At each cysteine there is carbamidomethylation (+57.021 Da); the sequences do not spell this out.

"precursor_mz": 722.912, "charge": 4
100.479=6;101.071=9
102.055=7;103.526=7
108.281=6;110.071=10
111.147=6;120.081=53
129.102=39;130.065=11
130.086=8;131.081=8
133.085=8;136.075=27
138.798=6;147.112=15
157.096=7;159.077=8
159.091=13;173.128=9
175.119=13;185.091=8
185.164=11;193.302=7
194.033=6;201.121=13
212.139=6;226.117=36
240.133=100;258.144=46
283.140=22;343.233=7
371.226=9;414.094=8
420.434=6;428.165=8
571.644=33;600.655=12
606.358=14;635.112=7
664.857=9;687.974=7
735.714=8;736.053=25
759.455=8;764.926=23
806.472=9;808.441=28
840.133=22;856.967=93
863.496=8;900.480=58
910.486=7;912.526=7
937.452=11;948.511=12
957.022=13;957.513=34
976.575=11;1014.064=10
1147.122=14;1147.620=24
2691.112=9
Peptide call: GTVLPQGPLLLSPSSLFSALHREVIEK (confidence 90%)
Modified residues: none
Elemental formula: C132H218N34O38
Cleavages seen: 11 of 26
Protein match: Phosphatidate phosphatase LPIN1 (LPIN1, Q14693)
Residues: 744-770
Organism: Homo sapiens
Order not shown by the fragments: G1-T2, P5-L9, S15-L16, F17-E26
Peak labels:
b3-H2O	240.133
y15++	856.967
y16++	900.480
imm(F)	120.081
b3	258.144
y1-H2O	129.102
internal PQ	226.117
y15+++	571.644
y14++	808.441
y13++	764.926
internal PQG	283.140
y23+++	840.133
y1	147.112
internal PQGPLL	606.358
y17++	957.022
internal TV	201.121
y16+++	600.655
y17-NH3++	948.511
b10	976.575
y2-NH3++	130.065
imm(H)	110.071
y11++	664.857
b4	371.226
imm(Q)	101.071
internal TV-CO	173.128
y1-NH3	130.086
internal SP	185.091
a2	131.081
b2	159.077
b9	863.496
a4	343.233
internal SP-CO	157.096
imm(E)	102.055

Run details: Sampled organism(s): Homo sapiens. Experimental condition: material: ejaculated spermatozoa. Digestion protease: trypsin. The technique used to fragment the peptides was HCD.